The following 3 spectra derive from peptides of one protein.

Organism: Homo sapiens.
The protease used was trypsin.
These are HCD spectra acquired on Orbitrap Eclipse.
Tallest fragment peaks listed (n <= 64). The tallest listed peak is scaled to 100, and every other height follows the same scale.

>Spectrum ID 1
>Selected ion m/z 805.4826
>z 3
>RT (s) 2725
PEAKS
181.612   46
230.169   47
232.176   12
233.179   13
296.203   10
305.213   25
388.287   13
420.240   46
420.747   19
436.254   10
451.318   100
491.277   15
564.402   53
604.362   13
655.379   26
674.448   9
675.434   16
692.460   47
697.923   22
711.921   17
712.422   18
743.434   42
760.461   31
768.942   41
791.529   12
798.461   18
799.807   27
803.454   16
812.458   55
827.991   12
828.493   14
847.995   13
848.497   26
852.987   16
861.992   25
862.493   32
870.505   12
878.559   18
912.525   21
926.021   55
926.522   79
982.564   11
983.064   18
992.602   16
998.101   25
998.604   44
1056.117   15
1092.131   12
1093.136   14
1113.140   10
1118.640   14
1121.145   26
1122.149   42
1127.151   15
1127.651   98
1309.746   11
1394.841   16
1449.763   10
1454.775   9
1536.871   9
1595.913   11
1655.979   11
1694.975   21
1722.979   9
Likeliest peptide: (+304.21)-DALRPPLQNINSVQLK(+304.21) - confident
Assigned peaks:
451.32 → y1
926.52 → b14++ isotope
812.46 → b12++
926.02 → b14++
564.40 → y2
692.46 → y3
420.24 → b1
998.60 → y15++ isotope
743.43 → b4-NH3
768.94 → b11++
862.49 → b13++ isotope
760.46 → b4
799.81 → parent-NH3+++
655.38 → b9++
861.99 → b13++
998.10 → y15++
305.21 → whole tag
1694.98 → a13
420.75 → b5-NH3++
712.42 → b10++ isotope
983.06 → b15++ isotope
878.56 → y5
711.92 → b10++
992.60 → y6
803.45 → b12-H2O++
675.43 → y3-NH3
852.99 → b13-H2O++
491.28 → b2
828.49 → y12++ isotope
604.36 → b3
791.53 → y4
827.99 → y12++
982.56 → b15++
1309.75 → b9
436.25 → internal PPLQ
674.45 → y3-H2O
1722.98 → b13
1536.87 → b11

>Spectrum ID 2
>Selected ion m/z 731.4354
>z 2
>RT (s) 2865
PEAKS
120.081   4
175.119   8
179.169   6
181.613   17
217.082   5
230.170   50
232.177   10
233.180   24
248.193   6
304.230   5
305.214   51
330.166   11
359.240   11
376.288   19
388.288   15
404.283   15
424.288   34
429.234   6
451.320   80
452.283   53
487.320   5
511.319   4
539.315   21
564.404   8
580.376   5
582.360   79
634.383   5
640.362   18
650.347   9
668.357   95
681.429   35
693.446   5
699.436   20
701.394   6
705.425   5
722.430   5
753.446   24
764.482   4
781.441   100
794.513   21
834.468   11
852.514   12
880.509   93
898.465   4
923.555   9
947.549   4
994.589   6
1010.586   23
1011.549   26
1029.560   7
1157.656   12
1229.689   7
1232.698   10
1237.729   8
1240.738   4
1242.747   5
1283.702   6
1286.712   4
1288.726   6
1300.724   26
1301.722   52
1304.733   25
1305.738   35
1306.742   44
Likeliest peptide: (+304.21)-FSELVMK(+304.21) - confident
Assigned peaks:
781.44 → b4
668.36 → b3
880.51 → b5
451.32 → y1
582.36 → y2
452.28 → b1
305.21 → whole tag
681.43 → y3
424.29 → a1
1011.55 → b6
753.45 → a4
1010.59 → y6
539.32 → b2
794.51 → y4
640.36 → a3
852.51 → a5
330.17 → internal SEL
923.56 → y5
650.35 → b3-H2O
429.23 → internal SELV
217.08 → internal SE
722.43 → parent-H2O++
120.08 → imm(F)
511.32 → a2

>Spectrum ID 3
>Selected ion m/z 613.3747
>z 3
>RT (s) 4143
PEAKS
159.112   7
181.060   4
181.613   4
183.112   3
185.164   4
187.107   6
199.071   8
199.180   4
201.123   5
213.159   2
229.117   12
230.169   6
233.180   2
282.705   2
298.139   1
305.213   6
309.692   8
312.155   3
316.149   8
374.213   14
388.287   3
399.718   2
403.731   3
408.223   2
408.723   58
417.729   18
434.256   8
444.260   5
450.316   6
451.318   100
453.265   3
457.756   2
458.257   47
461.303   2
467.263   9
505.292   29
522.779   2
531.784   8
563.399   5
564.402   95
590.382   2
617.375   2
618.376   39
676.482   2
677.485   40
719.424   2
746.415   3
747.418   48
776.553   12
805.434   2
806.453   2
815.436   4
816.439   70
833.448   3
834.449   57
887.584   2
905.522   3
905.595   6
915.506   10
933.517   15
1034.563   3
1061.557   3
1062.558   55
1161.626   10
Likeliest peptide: (+304.21)-EALESVEVLIK(+304.21) - confident
Assigned peaks:
451.32 → y1
564.40 → y2
816.44 → b5-H2O
834.45 → b5
1062.56 → b7
747.42 → b4
677.49 → y3
618.38 → b3
505.29 → b2
933.52 → b6
229.12 → internal VE
776.55 → y4
1161.63 → b8
915.51 → b6-H2O
434.26 → b1
316.15 → internal ESV
159.11 → internal SV-CO
187.11 → internal SV
305.21 → whole tag
905.60 → y5
201.12 → internal VE-CO
185.16 → internal VL-CO
905.52 → a6
1034.56 → a7
590.38 → a3
213.16 → internal VL
806.45 → a5
719.42 → a4
887.58 → y5-H2O
282.71 → y2++
298.14 → internal ESV-H2O

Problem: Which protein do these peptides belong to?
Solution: Cytoskeleton-associated protein 5 (CKAP5, Q14008).